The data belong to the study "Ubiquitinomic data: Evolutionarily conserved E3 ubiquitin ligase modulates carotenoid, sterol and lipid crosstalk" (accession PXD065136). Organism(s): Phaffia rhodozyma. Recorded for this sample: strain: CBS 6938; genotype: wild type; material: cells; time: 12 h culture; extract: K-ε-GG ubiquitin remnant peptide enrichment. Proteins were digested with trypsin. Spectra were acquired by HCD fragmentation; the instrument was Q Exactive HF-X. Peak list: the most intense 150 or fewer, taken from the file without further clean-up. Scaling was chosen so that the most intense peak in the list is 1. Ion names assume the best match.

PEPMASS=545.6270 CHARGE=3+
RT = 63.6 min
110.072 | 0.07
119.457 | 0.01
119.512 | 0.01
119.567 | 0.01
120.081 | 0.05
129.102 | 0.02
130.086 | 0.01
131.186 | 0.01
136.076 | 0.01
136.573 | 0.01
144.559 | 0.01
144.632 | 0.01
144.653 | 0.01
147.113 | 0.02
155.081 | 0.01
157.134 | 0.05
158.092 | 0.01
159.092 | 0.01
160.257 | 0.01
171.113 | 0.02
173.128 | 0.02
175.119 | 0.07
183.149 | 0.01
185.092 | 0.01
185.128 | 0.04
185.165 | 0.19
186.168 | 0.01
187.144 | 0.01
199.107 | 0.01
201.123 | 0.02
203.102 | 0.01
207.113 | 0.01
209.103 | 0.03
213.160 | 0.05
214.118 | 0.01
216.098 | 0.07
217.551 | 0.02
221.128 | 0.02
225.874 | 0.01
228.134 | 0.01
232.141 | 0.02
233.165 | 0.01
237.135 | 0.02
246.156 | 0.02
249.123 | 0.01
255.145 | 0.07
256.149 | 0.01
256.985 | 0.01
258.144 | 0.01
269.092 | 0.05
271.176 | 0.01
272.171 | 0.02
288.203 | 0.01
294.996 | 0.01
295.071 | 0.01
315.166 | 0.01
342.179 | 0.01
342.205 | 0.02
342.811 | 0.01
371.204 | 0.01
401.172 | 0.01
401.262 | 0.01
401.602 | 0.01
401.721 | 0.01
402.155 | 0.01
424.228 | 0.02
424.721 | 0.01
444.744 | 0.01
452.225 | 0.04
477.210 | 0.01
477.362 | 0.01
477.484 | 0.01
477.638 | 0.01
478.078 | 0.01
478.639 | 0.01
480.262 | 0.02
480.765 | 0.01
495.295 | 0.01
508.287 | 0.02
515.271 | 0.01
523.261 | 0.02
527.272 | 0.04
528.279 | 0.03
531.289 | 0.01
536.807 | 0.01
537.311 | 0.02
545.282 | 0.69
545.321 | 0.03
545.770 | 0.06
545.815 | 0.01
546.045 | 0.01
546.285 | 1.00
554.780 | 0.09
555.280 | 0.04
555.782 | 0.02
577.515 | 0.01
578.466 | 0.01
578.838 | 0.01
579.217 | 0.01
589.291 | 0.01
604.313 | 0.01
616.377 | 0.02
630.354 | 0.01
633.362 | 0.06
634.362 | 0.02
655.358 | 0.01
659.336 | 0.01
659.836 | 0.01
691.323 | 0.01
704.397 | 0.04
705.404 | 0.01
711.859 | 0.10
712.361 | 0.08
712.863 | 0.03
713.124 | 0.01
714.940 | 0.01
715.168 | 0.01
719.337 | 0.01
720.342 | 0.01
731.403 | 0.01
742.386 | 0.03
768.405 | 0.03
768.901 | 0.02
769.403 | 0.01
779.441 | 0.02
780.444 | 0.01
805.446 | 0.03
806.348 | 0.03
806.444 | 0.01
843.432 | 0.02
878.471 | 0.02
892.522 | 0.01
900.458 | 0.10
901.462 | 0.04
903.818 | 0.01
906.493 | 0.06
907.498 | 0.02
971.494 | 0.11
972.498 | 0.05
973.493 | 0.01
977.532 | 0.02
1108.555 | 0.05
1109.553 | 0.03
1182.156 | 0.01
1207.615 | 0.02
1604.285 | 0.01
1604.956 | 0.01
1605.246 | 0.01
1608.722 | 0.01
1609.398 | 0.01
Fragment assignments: imm. H (110.07), imm. F (120.08), imm. Y (136.08), y1-NH3 (158.09), internal LS-CO (173.13), y1 (175.12), a2 (185.17), a2 13C (186.17), internal LS (201.12), internal HA (209.10), b2 (213.16), internal SQ (216.10), internal QV (228.13), internal VH (237.14), y2-NH3 (271.18), y2 (288.20), internal SQV (315.17), internal SQVH (452.23), y4 (508.29), y10++ (554.78), y10++ 13C (555.28), y10++ 13C2 (555.78), y11++ (604.31), y5 (655.36), y12-H2O++ (659.34), y12-H2O++ 13C (659.84), y13++ (711.86), y13++ 13C (712.36), y13++ 13C2 (712.86), y6 (742.39), y14++ (768.41), y14++ 13C (768.90), y14++ 13C2 (769.40), y7 (843.43), y8 (900.46), y8 13C (901.46), y9 (971.49), y9 13C (972.50), y9 13C2 (973.49), y10 (1108.56), y10 13C (1109.55), y11 (1207.62)
Proposed sequence: VLSQVHAGTSFGYIR
P(correct): 99%
Formula: C74H115N21O21; Monoisotopic mass: 1633.8576 Da; Matched intensity: 32%; Cleavages seen: 12 of 14; From protein: Thioredoxin/protein disulfide isomerase (A0A0F7SNG8); Organism: Phaffia rhodozyma